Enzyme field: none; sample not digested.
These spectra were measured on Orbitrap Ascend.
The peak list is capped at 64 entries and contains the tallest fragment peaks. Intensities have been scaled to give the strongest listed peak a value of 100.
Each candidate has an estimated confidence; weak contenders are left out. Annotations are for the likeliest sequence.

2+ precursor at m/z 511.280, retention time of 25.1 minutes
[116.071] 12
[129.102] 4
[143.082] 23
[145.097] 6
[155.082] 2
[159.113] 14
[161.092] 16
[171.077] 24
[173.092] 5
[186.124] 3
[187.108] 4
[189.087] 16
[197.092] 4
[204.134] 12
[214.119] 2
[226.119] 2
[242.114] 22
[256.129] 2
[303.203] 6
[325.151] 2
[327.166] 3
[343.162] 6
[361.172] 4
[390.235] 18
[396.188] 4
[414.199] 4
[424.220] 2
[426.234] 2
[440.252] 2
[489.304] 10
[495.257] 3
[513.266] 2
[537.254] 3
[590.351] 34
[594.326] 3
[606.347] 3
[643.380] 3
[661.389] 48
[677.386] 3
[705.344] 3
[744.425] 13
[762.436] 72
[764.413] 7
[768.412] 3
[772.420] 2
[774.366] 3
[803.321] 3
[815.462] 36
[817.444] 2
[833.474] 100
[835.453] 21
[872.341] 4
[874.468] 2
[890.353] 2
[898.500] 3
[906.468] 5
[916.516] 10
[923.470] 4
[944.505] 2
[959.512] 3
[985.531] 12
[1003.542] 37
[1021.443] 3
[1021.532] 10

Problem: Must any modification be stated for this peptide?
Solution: None to report.

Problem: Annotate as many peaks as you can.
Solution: 204.134 y2, 303.203 y3, 390.235 y4, 489.304 y5, 590.351 y6, 661.389 y7, 762.436 y8, 833.474 y9, 189.087 b2, 361.172 b4, 129.102 y1-H2O, 186.124 y2-H2O, 187.108 y2-NH3, 643.380 y7-H2O, 744.425 y8-H2O, 815.462 y9-H2O, 916.516 y10-H2O, 171.077 b2-H2O, 242.114 b3-H2O, 343.162 b4-H2O, 414.199 b5-H2O, 161.092 a2, 145.097 int(TA-CO), 155.082 int(TA-H2O), 173.092 int(TA)

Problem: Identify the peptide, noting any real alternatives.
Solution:
1) STATATVSVGK (almost certain, 99%)
Likely co-fragmented peptide: SVASATSVATK, 2+, precursor 511.28. Ions: 606.347 y6, 677.386 y7, 764.413 y8, 835.453 y9